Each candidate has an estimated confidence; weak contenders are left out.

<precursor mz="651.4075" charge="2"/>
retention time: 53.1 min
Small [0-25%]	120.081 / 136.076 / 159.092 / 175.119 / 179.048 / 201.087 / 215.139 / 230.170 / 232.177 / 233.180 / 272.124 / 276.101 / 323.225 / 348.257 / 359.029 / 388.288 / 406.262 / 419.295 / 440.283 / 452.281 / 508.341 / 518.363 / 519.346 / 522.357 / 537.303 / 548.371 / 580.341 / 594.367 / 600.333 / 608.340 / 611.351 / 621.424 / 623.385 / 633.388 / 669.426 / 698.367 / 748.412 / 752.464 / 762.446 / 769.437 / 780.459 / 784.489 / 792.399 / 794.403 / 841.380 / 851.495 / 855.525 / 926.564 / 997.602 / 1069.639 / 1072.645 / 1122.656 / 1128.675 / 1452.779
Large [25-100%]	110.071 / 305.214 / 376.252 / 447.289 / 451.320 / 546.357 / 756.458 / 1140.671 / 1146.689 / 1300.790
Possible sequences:
1) [TMTpro]-AAVSFAK[TMTpro] (99%)
PTMs: a TMTpro tag on the N-terminus and a TMTpro tag on K7; Precursor error: +0.3 ppm; Explained intensity: 36%; Bond coverage: 6 of 6; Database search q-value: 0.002; Measured neutral mass: 1300.800 Da; Peptide ends: one end was not made by the enzyme; Stretches of unproven order: none
Fragment assignments:
- 451.32: y1
- 522.36: y2
- 669.43: y3
- 756.46: y4
- 855.53: y5
- 926.56: y6
- 376.25: b1
- 447.29: b2
- 546.36: b3
- 633.39: b4
- 780.46: b5
- 851.50: b6
- 762.45: b5-H2O
- 348.26: a1
- 419.30: a2
- 518.36: a3
- 752.46: a5
- 120.08: imm(F)
- 305.21: whole tag

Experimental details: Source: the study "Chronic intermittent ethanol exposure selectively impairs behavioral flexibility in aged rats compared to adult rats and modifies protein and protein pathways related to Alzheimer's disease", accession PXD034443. Sample: Rattus norvegicus. The sample: material: hippocampus; time: young adult (8 weeks old at start); tmt mix: ethanol gavage and water gavage rats; fraction: 15. Digestion enzyme: trypsin. Tandem mass spectra were obtained on Q Exactive HF.